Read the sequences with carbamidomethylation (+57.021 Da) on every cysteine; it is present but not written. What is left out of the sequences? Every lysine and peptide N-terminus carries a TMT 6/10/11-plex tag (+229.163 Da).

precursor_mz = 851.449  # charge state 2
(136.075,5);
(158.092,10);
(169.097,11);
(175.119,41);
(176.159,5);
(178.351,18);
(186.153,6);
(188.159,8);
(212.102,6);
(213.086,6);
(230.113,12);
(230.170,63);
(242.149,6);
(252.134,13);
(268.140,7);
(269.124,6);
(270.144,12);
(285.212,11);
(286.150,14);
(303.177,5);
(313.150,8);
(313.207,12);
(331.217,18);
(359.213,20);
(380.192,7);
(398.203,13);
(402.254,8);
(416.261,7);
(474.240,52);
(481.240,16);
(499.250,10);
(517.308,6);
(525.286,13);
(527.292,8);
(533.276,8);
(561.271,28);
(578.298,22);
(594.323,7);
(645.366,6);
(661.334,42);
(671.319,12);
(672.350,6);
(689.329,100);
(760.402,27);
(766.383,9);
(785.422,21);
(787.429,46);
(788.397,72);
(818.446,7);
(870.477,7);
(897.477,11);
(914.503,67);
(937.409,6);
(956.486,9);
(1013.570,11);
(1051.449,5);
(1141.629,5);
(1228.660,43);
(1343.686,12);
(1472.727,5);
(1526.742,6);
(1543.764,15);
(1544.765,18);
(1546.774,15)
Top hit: EDSQVPATQTLQR (0.99)
Calculated mass: 1700.8896 Da | Backbone bonds with an ion: 11 of 12 | Organism: Mus musculus | Measured neutral mass: 1700.883 Da
Fragment annotation:
(136.075,5) [unassigned];
(158.092,10) [y1-NH3];
(169.097,11) [internal PA];
(175.119,41) [y1];
(176.159,5) [unassigned];
(178.351,18) [unassigned];
(186.153,6) [unassigned];
(188.159,8) [unassigned];
(212.102,6) [internal TQ-H2O];
(213.086,6) [unassigned];
(230.113,12) [internal TQ];
(230.170,63) [whole tag];
(242.149,6) [internal LQ];
(252.134,13) [internal PAT-H2O];
(268.140,7) [unassigned];
(269.124,6) [unassigned];
(270.144,12) [internal PAT];
(285.212,11) [unassigned];
(286.150,14) [y2-NH3];
(303.177,5) [y2];
(313.150,8) [unassigned];
(313.207,12) [unassigned];
(331.217,18) [a1];
(359.213,20) [b1];
(380.192,7) [unassigned];
(398.203,13) [internal PATQ];
(402.254,8) [unassigned];
(416.261,7) [y3];
(474.240,52) [b2];
(481.240,16) [unassigned];
(499.250,10) [internal PATQT];
(517.308,6) [y4];
(525.286,13) [unassigned];
(527.292,8) [unassigned];
(533.276,8) [a3];
(561.271,28) [b3];
(578.298,22) [unassigned];
(594.323,7) [unassigned];
(645.366,6) [y5];
(661.334,42) [a4];
(671.319,12) [b4-H2O];
(672.350,6) [y12++];
(689.329,100) [b4];
(760.402,27) [a5];
(766.383,9) [unassigned];
(785.422,21) [unassigned];
(787.429,46) [unassigned];
(788.397,72) [b5];
(818.446,7) [unassigned];
(870.477,7) [unassigned];
(897.477,11) [y8-NH3];
(914.503,67) [y8];
(937.409,6) [unassigned];
(956.486,9) [b7];
(1013.570,11) [y9];
(1051.449,5) [unassigned];
(1141.629,5) [y10];
(1228.660,43) [y11];
(1343.686,12) [y12];
(1472.727,5) [unassigned];
(1526.742,6) [unassigned];
(1543.764,15) [unassigned];
(1544.765,18) [unassigned];
(1546.774,15) [unassigned]

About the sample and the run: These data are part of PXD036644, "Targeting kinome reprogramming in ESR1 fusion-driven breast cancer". The study's record names Homo sapiens and Mus musculus. Cryo-pulverized tumors lysed in 8M urea, LysC/trypsin digested, TMT11 labelled, high-pH RP fractionated (96 to 25 fractions); Fe-NTA phosphopeptide enrichment; Easy-nLC 1200 with Orbitrap Fusion Lumos, HCD. Recorded for this sample: material: patient-derived xenograft tumor; clinical group: ER-positive breast cancer; fraction: 05. Digestion enzyme: trypsin. Frag. method: HCD.